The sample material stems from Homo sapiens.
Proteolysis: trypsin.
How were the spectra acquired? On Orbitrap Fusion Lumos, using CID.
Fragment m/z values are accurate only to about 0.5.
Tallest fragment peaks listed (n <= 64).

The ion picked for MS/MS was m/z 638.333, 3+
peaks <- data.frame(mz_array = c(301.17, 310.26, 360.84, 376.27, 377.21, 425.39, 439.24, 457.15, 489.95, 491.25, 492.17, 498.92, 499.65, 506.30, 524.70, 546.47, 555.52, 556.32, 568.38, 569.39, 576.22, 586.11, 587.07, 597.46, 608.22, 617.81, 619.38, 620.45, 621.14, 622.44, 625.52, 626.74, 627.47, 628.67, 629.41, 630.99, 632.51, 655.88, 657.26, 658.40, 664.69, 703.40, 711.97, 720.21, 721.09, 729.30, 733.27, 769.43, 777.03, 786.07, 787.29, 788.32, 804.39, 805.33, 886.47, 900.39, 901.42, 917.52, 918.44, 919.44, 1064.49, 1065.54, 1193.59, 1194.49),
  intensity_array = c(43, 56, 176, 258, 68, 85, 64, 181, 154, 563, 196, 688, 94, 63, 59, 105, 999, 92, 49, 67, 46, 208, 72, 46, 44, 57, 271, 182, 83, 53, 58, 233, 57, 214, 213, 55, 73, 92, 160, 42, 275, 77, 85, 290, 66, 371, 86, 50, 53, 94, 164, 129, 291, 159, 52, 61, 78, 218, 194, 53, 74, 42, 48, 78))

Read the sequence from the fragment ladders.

With m/z 638.333 and charge 3+, the precursor has a neutral mass of 1911.977 Da.

In the y series, reading runs from the C-terminus and begins at water plus a proton (19.018):
y1 376.27: +357.25 = K(+229.16)
y2 491.25: +114.98 = D
y3 619.38: +128.13 = Q
Delta mass, final y ion to intact peptide (MH+): 1293.60 = a gap that this step does not resolve

Reading the b ions from the N-terminus, with a proton (1.007) as the start:
b? 457.15: +456.14 = a gap that could be K(+229.16) + V
b? 586.11: +128.96 = E
b? 657.26: +71.15 = A
b? 804.39: +147.13 = F
b? 917.52: +113.13 = L/I
b? 1064.49: +146.97 = F
b? 1193.59: +129.10 = E

From b 1193.59, y 619.38 and the neutral mass: 101.02 = T

Combined: <456.14>EAFLFETQDK(tmt). These steps give only the mass of each gap. L stands for leucine or isoleucine, which have the same mass.

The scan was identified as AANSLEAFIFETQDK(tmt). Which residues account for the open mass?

456.14 = AANSL (calculated 456.233)
Peptide mass: 1911.978 Da (calculated).

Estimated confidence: almost certain, 99%
Ions assigned: 310.26 [y3²⁺] | 360.84 [y4²⁺] | 376.27 [y1] | 377.21 [y1 13C] | 425.39 [y5²⁺] | 439.24 [b5-H2O] | 457.15 [b5] | 491.25 [y2] | 492.17 [y2 13C] | 498.92 [y6²⁺] | 546.47 [y7-H2O²⁺] | 555.52 [y7²⁺] | 586.11 [b6] | 587.07 [b6 13C] | 597.46 [b11²⁺] | 619.38 [y3] | 628.67 [y8²⁺] | 657.26 [b7] | 658.40 [b7 13C] | 664.69 [y9²⁺] | 711.97 [b13²⁺] | 729.30 [y10²⁺] | 769.43 [b14²⁺] | 787.29 [b8-NH3] | 804.39 [b8] | 805.33 [b8 13C] | 900.39 [b9-NH3] | 917.52 [b9] | 1064.49 [b10] | 1065.54 [b10 13C] | 1193.59 [b11]